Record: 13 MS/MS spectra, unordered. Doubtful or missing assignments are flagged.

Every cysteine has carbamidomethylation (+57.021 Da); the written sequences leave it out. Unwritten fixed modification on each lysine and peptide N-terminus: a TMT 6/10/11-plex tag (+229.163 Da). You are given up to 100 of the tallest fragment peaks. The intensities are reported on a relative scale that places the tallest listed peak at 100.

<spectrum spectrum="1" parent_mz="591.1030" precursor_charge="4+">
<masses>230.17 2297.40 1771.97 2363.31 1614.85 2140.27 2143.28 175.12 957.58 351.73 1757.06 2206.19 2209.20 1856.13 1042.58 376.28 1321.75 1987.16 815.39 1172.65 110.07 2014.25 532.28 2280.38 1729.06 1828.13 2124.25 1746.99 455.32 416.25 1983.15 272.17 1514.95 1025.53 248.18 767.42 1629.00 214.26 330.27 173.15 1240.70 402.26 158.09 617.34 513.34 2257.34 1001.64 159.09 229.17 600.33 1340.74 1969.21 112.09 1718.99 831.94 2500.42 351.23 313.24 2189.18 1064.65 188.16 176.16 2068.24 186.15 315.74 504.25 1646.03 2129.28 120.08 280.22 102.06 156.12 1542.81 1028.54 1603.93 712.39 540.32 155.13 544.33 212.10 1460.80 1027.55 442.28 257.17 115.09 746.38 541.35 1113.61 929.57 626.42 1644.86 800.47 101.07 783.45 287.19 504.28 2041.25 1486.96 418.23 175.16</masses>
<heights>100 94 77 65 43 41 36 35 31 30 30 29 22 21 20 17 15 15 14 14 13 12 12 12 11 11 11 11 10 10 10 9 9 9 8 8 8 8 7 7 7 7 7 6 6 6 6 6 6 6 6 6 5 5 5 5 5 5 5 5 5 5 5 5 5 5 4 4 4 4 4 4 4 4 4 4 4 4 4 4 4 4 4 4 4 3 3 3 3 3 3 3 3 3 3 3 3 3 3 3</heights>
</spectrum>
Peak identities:
immonium Q 101.07
immonium E 102.06
immonium R-NH3 112.09
y1-NH3 158.09
y1 175.12
intact tag 230.17
y4-CH4SO 442.28
y5-CH4SO 541.35
y11++ 767.42
y7-CH4SO 783.45
a7 1486.96
b7 1514.95
b8 1629.00
a9 1729.06
b9 1757.06
a10 1828.13
b10 1856.13
b11 1969.21
y13-NH3 1987.16
What it could be:
1) QKLEKAENQVLAM[Oxidation]R: 90%
Backbone bonds with an ion: 7 of 13
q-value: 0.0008
Taxon: Homo sapiens
Residues whose order the peaks leave open: Q1-L3, E4-E7, A12-M13

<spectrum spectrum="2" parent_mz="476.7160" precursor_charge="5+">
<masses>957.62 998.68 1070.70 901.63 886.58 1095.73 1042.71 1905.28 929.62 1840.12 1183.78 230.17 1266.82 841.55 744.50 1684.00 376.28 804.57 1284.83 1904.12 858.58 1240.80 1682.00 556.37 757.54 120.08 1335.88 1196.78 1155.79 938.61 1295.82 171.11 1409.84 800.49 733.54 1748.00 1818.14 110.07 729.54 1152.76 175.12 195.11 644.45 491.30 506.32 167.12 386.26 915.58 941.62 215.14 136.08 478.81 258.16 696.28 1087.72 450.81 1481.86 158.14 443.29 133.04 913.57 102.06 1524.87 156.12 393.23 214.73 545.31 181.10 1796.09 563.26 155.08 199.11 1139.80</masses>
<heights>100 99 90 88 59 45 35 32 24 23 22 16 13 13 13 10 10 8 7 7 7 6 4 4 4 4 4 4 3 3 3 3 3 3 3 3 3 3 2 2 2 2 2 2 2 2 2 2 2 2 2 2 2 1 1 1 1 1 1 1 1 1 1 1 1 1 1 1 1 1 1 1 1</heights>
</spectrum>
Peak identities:
immonium E 102.06
internal-PP-CO 167.12
internal-TP-CO 171.11
internal-TP-H2O 181.10
internal-PP 195.11
internal-TP 199.11
internal-IT 215.14
intact tag 230.17
y1 376.28
b2 644.45
a3 729.54
y2 733.54
b3 757.54
y3 804.57
a4 858.58
b4 886.58
y4 901.63
a5 929.62
b5 957.62
y5 998.68
a6 1042.71
b6 1070.70
y6 1095.73
a7 1155.79
b7 1183.78
y7 1196.78
b8-H2O 1266.82
b8 1284.83
What it could be:
1) GKLEAIITPPPAKK: 99%
Backbone bonds with an ion: 12 of 13
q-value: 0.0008
Taxon: Homo sapiens
Residues whose order the peaks leave open: G1-K2

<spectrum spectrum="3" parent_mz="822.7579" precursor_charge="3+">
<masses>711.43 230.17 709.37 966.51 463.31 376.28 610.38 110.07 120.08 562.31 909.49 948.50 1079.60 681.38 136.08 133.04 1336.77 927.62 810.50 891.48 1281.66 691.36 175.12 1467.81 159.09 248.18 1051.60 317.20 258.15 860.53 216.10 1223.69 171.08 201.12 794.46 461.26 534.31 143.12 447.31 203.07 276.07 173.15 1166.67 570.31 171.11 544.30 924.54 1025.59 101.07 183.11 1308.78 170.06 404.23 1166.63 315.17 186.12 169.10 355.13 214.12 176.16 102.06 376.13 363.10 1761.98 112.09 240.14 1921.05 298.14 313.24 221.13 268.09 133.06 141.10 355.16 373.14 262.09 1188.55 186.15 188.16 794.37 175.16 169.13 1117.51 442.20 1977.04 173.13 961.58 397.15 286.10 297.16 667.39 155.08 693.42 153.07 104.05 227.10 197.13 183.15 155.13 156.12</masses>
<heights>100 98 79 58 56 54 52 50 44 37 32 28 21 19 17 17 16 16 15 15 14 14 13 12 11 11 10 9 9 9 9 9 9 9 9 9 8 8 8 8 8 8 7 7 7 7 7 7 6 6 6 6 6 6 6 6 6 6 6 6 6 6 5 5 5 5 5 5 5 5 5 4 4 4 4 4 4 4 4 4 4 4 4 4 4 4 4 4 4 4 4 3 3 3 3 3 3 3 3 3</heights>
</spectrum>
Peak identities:
immonium F 120.08
immonium C(cam) 133.04
internal-GL-CO 143.12
internal-GL 171.11
internal-LS-CO 173.13
internal-LS-H2O 183.11
internal-NV-CO 186.12
internal-LS 201.12
internal-SD 203.07
internal-NV 214.12
internal-TN 216.10
intact tag 230.17
internal-LSG-H2O 240.14
internal-LSG 258.15
internal-CT 262.09
internal-DC 276.07
internal-TNV-H2O 297.16
internal-TNV 315.17
b1 317.20
internal-SDC 363.10
internal-CTN 376.13
y1 376.28
b2 404.23
b3 461.26
y2 463.31
a4 534.31
b4-H2O 544.30
b4 562.31
y3 610.38
a5 681.38
b5-H2O 691.36
y4-H2O 693.42
b5 709.37
y4 711.43
y5 810.50
b7-H2O 891.48
b7 909.49
y6 924.54
b8-H2O 948.50
b8 966.51
y7 1025.59
a9 1051.60
b9 1079.60
b10 1166.63
b11 1281.66
What it could be:
1) SSGTFLSGLSDCTNVTFSK: 99%
Backbone bonds with an ion: 17 of 18
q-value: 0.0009
Taxon: Homo sapiens
Residues whose order the peaks leave open: L6-S7

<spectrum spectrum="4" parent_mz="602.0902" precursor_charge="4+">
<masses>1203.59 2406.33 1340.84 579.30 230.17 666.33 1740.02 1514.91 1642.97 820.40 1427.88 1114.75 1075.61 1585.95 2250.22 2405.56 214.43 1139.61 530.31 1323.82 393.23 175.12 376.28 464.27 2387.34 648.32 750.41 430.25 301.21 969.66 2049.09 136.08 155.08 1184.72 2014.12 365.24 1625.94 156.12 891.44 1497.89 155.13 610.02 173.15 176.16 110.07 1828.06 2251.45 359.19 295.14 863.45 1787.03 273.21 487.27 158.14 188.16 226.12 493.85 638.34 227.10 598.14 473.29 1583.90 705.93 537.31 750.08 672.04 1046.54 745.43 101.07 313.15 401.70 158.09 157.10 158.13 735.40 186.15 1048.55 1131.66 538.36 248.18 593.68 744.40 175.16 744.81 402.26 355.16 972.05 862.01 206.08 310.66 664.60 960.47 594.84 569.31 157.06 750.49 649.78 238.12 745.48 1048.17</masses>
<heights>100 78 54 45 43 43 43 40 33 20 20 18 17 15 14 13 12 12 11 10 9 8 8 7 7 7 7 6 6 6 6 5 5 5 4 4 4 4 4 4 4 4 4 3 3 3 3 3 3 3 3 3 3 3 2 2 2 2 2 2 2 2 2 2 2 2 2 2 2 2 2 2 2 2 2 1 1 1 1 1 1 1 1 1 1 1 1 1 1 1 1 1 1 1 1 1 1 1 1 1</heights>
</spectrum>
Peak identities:
immonium Q 101.07
immonium Y 136.08
internal-PG 155.08
internal-QP 226.12
internal-PE 227.10
intact tag 230.17
internal-SPGA 313.15
internal-PEQ 355.16
a1 365.24
y1 376.28
b1 393.23
b2 464.27
y4++ 493.85
b3 579.30
a4 638.34
b4-H2O 648.32
b4 666.33
y8-NH3++ 705.93
b6 820.40
y12-NH3++ 862.01
a7 863.45
b7 891.44
b8-H2O 960.47
y4-NH3 969.66
y5 1114.75
y7-NH3 1323.82
y7 1340.84
y8 1427.88
y9-NH3 1497.89
y9 1514.91
y10 1585.95
y11-NH3 1625.94
y11 1642.97
y12 1740.02
What it could be:
1) YADSPGASSPEQPKRK: 99%
Backbone bonds with an ion: 12 of 15
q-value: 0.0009
Taxon: Homo sapiens
Residues whose order the peaks leave open: P10-E11, P13-R15

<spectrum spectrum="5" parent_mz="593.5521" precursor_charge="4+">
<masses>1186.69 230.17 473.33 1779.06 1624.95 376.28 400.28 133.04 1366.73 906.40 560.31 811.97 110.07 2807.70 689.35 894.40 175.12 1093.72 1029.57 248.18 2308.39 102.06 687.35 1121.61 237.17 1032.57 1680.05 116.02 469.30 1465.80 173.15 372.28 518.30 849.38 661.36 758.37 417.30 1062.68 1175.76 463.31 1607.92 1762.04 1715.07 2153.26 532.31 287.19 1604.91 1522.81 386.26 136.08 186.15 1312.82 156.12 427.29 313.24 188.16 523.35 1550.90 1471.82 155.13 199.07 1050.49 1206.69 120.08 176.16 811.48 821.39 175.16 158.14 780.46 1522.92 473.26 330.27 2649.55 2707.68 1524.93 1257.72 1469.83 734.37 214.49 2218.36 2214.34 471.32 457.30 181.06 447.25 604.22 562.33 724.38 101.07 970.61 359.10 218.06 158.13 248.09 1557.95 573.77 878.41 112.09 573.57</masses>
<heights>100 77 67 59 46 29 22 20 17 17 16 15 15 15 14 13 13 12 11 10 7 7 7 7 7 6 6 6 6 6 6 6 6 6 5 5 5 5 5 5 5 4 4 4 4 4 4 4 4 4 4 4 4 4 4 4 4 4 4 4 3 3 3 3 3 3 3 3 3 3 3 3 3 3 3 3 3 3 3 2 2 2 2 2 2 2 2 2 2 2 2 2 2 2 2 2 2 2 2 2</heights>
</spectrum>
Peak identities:
immonium E 102.06
immonium C(cam) 133.04
intact tag 230.17
y2++ 237.17
b1 287.19
a2 372.28
y1 376.28
b2 400.28
y2 473.33
a3 532.31
b3 560.31
a4 661.36
b4 689.35
internal-KCTD 734.37
a5 821.39
b5 849.38
a6 878.41
b6 906.40
y6 1206.69
y7 1366.73
y8 1465.80
y9 1522.81
What it could be:
1) GICECGVCKCTDPK: 99%
Backbone bonds with an ion: 10 of 13
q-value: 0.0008
Taxon: Homo sapiens
Residues whose order the peaks leave open: K9-D12

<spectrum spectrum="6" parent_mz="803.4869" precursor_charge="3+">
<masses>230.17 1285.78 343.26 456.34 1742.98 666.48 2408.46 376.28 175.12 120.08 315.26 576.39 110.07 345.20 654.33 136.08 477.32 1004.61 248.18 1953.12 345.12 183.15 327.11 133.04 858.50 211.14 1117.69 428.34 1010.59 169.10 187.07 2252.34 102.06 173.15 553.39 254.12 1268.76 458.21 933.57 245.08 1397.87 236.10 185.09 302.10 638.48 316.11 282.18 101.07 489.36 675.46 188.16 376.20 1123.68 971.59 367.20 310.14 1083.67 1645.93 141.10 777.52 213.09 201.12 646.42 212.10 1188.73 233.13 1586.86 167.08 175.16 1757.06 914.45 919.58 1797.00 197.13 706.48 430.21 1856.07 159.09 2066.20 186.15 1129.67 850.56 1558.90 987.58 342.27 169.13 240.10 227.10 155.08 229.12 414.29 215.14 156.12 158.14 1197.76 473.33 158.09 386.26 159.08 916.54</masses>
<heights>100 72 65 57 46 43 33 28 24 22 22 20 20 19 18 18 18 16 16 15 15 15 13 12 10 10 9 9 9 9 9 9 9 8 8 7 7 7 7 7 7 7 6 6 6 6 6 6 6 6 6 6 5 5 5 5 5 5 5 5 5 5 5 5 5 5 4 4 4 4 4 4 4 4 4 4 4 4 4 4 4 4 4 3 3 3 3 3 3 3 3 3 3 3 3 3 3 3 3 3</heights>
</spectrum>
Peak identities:
immonium Q 101.07
immonium C(cam) 133.04
y1-NH3 158.09
y1 175.12
intact tag 230.17
internal-LPA 282.18
a1 315.26
internal-PSC-H2O 327.11
b1 343.26
internal-PSC 345.12
a2 428.34
b2 456.34
internal-LPSC 458.21
b3 553.39
a4 638.48
b4 666.48
b6 850.56
y6-NH3 916.54
y6 933.57
y7-NH3 987.58
y7 1004.61
b7 1010.59
y8 1117.69
b8 1123.68
y9 1188.73
y10-NH3 1268.76
y10 1285.78
y12 1558.90
y13 1645.93
y14 1742.98
y15 1856.07
y16 1953.12
y17 2066.20
p 2408.46
What it could be:
1) LLPLPSCLPALASSQVKR: 99%
Backbone bonds with an ion: 13 of 17
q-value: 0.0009
Taxon: Homo sapiens
Residues whose order the peaks leave open: S13-K17

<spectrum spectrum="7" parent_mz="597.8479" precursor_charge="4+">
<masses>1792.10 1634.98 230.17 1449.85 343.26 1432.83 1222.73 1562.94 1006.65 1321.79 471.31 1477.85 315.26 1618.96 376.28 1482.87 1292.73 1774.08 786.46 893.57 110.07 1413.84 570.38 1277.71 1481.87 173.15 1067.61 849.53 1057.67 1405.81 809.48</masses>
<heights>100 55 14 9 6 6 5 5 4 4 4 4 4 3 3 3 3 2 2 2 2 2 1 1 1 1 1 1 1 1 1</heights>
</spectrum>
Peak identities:
immonium H 110.07
intact tag 230.17
a1 315.26
b1 343.26
y1 376.28
b5 1057.67
b8 1413.84
What it could be:
1) LIKEDQVEYHEGLK: 90%
Backbone bonds with an ion: 4 of 13
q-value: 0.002
Taxon: Homo sapiens
Residues whose order the peaks leave open: I2-D5, Q6-E8, Y9-L13

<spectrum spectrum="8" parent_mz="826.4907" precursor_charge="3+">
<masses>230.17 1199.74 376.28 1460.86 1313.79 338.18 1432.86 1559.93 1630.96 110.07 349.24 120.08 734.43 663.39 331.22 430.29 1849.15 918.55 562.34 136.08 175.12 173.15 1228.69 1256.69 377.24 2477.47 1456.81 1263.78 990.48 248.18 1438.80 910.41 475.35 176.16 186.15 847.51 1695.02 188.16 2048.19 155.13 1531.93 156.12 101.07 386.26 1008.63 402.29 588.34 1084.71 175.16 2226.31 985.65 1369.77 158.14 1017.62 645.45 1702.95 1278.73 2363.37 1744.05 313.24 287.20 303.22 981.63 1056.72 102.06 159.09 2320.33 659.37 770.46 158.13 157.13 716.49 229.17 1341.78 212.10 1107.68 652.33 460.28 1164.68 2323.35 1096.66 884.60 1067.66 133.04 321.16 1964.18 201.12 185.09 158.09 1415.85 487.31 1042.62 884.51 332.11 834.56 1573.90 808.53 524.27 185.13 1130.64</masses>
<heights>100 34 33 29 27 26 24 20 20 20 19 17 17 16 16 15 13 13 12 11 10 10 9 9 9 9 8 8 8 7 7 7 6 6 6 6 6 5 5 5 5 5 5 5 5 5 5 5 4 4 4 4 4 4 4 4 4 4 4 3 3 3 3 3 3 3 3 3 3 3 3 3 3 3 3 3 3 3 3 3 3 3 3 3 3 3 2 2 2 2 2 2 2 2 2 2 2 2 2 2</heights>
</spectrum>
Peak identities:
immonium E 102.06
immonium F 120.08
intact tag 230.17
a1 303.22
b1 331.22
y1 376.28
a2 402.29
b2 430.29
y2-H2O 487.31
y3 562.34
y4 663.39
y5 734.43
internal-PKTVD 770.46
y6 847.51
internal-PKTVDN 884.51
b4 884.60
y7 918.55
b5 985.65
y8 1017.62
a6 1056.72
b6 1084.71
y9 1164.68
b7 1199.74
y10 1278.73
b8 1313.79
a9 1432.86
b9 1460.86
a10 1531.93
b10 1559.93
b11 1630.96
b12 1744.05
y15 2048.19
p 2477.47
What it could be:
1) TVPKTVDNFVALATGEK: 99%
Backbone bonds with an ion: 14 of 16
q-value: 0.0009
Taxon: Homo sapiens
Residues whose order the peaks leave open: P3-K4, G15-E16

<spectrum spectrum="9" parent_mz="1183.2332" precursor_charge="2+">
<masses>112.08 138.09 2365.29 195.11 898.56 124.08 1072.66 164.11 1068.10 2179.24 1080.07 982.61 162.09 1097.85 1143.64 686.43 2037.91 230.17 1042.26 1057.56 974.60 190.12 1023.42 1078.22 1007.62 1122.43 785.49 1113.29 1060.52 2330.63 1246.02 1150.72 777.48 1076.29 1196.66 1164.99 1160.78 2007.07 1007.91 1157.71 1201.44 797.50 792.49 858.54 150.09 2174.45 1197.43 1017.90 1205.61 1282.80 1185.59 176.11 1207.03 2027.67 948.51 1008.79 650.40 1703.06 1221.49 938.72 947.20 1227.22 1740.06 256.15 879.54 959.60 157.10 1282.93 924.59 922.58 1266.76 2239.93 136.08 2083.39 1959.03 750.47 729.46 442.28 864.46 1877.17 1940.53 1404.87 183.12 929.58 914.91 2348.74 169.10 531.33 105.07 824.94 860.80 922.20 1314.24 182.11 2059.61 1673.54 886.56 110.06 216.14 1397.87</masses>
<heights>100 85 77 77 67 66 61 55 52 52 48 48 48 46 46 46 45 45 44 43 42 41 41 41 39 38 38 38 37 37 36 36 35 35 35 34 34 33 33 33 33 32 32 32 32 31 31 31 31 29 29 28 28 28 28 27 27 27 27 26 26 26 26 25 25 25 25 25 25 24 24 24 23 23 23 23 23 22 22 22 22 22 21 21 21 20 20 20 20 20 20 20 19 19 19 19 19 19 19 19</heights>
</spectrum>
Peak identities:
intact tag 230.17
b4 858.54
b5 929.58
b9-NH3 1266.76
b13 1740.06
What it could be:
1) KEAAASGLPLMVIIHK: 60%

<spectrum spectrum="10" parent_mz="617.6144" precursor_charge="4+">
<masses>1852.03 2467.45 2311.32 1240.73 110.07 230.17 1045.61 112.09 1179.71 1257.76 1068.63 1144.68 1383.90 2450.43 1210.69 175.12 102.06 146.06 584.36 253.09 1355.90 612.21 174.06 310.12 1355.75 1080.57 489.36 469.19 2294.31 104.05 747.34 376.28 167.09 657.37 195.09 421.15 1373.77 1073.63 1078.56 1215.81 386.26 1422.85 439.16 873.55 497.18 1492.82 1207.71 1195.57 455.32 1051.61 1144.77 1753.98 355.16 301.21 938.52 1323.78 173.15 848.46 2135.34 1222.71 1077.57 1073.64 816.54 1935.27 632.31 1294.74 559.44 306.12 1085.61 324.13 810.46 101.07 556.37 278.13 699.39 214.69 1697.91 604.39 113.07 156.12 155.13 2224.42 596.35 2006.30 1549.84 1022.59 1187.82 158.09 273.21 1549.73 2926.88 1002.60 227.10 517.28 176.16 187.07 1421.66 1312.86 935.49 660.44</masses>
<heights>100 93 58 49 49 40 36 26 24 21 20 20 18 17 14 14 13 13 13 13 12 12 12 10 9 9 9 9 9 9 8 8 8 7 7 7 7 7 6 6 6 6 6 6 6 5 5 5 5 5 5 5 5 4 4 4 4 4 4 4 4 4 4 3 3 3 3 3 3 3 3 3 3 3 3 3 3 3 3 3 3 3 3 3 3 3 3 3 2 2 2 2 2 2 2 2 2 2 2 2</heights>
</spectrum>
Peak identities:
immonium Q 101.07
immonium E 102.06
immonium H 110.07
immonium R-NH3 112.09
y1-NH3 158.09
y1 175.12
intact tag 230.17
a1 559.44
y4 660.44
b3 816.54
y6 873.55
y7 1002.60
b5 1045.61
y8 1073.63
b6 1144.68
y9 1210.69
b7-NH3 1240.73
b7 1257.76
y10 1323.78
y11 1422.85
p 2467.45
What it could be:
1) KTQNDVLHAENVKAGR: 99%
Backbone bonds with an ion: 9 of 15
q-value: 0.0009
Taxon: Homo sapiens
Residues whose order the peaks leave open: K1-Q3, N4-D5, N11-V12, K13-G15

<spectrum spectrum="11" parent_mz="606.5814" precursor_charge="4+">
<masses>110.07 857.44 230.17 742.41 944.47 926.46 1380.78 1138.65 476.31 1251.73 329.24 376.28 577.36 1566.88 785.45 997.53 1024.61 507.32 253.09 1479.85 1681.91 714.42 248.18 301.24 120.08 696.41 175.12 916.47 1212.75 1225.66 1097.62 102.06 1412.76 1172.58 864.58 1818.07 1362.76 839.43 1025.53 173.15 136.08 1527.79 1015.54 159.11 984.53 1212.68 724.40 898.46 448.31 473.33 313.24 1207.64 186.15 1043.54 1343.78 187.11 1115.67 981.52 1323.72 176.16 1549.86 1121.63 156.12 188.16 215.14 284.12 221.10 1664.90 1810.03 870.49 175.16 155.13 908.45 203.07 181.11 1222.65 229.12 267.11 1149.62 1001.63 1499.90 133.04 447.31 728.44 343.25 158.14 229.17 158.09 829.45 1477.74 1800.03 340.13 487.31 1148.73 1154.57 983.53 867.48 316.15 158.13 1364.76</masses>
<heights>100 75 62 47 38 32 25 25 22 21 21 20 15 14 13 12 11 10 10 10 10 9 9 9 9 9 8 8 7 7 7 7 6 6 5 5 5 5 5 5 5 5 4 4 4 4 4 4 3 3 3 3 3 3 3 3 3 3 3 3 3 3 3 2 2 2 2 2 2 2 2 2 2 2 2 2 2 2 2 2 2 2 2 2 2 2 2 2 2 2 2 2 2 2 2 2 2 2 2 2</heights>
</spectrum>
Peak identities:
immonium E 102.06
immonium H 110.07
immonium F 120.08
immonium C(cam) 133.04
internal-SV-CO 159.11
internal-SV 187.11
internal-DS 203.07
internal-VE 229.12
intact tag 230.17
internal-HD 253.09
internal-EH 267.11
a1 301.24
internal-SVE 316.15
b1 329.24
internal-HDS 340.13
y1 376.28
a2 448.31
b2 476.31
y2 507.32
a3 577.36
a4 714.42
b4-H2O 724.40
b4 742.41
a5 829.45
b5-H2O 839.43
b5 857.44
y3 864.58
a6 916.47
b6-H2O 926.46
b6 944.47
a7 1015.54
y4 1024.61
b7-H2O 1025.53
b7 1043.54
y5-NH3 1121.63
y5 1138.65
b8-H2O 1154.57
b8 1172.58
y6 1251.73
y7-H2O 1362.76
y7 1380.78
y8 1479.85
y9-NH3 1549.86
y9 1566.88
y10 1681.91
What it could be:
1) VFEHDSVELNCKMK: 99%
Backbone bonds with an ion: 12 of 13
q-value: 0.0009
Taxon: Homo sapiens
Residues whose order the peaks leave open: E3-H4

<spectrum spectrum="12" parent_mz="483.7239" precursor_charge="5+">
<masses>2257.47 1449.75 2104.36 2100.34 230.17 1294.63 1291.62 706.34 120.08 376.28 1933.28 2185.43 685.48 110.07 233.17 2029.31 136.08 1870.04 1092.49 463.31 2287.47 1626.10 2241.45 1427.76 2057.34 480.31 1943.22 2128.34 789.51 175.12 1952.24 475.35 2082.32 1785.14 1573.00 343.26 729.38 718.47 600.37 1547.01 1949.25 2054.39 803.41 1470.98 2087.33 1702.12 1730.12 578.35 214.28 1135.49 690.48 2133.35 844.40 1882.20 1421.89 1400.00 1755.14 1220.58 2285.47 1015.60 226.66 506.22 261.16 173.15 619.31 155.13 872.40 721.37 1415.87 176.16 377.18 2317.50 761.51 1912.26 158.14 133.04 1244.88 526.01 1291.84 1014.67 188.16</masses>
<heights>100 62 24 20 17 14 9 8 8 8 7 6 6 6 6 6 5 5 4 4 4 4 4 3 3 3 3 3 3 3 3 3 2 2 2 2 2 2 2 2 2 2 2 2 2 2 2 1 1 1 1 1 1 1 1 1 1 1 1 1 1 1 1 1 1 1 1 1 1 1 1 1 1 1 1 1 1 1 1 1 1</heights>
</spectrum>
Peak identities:
intact tag 230.17
y1 376.28
y2 475.35
y4 685.48
a2 690.48
b2 718.47
a3 761.51
b3 789.51
b5 1015.60
y6 1400.00
y8 1626.10
a7 1702.12
b7 1730.12
y10 2054.39
What it could be:
1) MKAPEKKPLVK: 90%
Backbone bonds with an ion: 7 of 10
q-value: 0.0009
Residues whose order the peaks leave open: P4-E5, P8-L9

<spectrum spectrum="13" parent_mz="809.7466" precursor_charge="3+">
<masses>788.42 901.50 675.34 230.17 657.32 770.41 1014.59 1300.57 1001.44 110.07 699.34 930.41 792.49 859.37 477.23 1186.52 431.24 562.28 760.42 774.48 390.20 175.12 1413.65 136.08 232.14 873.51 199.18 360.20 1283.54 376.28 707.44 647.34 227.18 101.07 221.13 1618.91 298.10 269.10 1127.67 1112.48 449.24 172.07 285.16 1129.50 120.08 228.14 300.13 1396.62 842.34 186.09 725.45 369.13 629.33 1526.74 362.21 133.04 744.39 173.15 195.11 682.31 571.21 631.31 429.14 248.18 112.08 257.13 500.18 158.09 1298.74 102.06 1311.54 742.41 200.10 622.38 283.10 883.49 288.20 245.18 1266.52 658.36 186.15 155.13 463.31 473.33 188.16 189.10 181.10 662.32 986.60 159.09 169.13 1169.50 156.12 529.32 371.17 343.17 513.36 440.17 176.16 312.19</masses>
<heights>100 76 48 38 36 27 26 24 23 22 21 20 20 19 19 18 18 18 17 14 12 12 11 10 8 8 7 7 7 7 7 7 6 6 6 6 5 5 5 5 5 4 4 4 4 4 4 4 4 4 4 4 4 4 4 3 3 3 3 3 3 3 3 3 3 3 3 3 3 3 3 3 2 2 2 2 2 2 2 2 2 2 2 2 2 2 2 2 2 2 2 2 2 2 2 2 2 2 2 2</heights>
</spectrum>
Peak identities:
immonium Q 101.07
immonium H 110.07
immonium C(cam) 133.04
y1-NH3 158.09
internal-NG 172.07
y1 175.12
internal-GQ 186.09
internal-LL-CO 199.18
internal-QA 200.10
internal-LL 227.18
internal-LN 228.14
intact tag 230.17
y2 232.14
internal-GQA 257.13
internal-HM 269.10
internal-LNG 285.16
internal-CH 298.10
internal-NGQ 300.13
internal-PTL 312.19
y3-NH3 343.17
y3 360.20
a1 362.21
internal-ACH 369.13
internal-NGQA 371.17
b1 390.20
internal-CHM 429.14
y4 431.24
internal-AACH 440.17
a2 449.24
b2 477.23
internal-ACHM 500.18
y5 562.28
a4 647.34
b4-H2O 657.32
b4 675.34
y6-NH3 682.31
y6 699.34
a5 760.42
b5-H2O 770.41
b5 788.42
y7-NH3 842.34
y7 859.37
a6 873.51
b6-H2O 883.49
b6 901.50
y8 930.41
a7 986.60
y9 1001.44
b7 1014.59
y10-NH3 1112.48
b8 1127.67
y10 1129.50
y11-NH3 1169.50
y11 1186.52
y12-NH3 1283.54
b10 1298.74
y12 1300.57
y13-NH3 1396.62
y13 1413.65
y14 1526.74
What it could be:
1) CSPTLLLLNGQAACHMAQGR: 99%
Backbone bonds with an ion: 18 of 19
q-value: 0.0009
Taxon: Homo sapiens
Residues whose order the peaks leave open: P3-T4

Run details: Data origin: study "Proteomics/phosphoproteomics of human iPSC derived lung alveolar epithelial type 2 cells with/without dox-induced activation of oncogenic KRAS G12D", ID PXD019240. The sample material stems from Homo sapiens. Digested with trypsin. Instrument: Q Exactive HF-X. Fragment peaks have been charge-reduced to 1+ wherever their charge could be determined.